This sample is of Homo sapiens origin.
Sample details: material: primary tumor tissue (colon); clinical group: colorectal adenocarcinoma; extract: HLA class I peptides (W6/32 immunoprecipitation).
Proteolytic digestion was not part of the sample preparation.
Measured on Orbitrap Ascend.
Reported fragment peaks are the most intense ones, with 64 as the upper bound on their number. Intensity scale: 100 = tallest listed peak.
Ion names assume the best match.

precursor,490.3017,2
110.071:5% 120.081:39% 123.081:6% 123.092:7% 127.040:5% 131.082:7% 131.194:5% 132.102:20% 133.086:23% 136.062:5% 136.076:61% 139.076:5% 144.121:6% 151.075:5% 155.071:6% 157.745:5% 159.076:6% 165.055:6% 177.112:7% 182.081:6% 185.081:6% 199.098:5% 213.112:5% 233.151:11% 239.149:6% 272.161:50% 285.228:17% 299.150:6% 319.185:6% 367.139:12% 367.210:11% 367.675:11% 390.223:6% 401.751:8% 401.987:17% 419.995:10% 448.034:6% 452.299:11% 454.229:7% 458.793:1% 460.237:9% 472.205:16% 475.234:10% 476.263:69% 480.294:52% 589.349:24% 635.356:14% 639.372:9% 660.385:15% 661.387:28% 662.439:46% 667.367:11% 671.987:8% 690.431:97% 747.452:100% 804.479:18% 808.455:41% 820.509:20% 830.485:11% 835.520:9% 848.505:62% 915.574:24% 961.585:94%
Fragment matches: y1 +L 132.10; y2 +T 233.15; b3 +[Gln->pyro-Glu]-QVR 367.21; b4 +L 480.29; b6 +PL 690.43; b7 +G 747.45; b8 +T 848.51; y3-H2O 272.16; b8-H2O 830.49; a4 452.30; a6 662.44; a8 820.51
Best match: [Gln->pyro-Glu]-QVRLPLGTL
Confidence: 0.98
Next best: -
Elemental formula: C45H78N12O12; Calculated mass: 978.5862 Da; Mass error: +2.7 ppm; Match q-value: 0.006; Protein: mRNA cap guanine-N(7) methyltransferase (RNMT, O43148); Location: 448-456; Species: Homo sapiens; Measured neutral mass: 978.589 Da; Residues whose order the peaks leave open: Q1-R3, P5-L6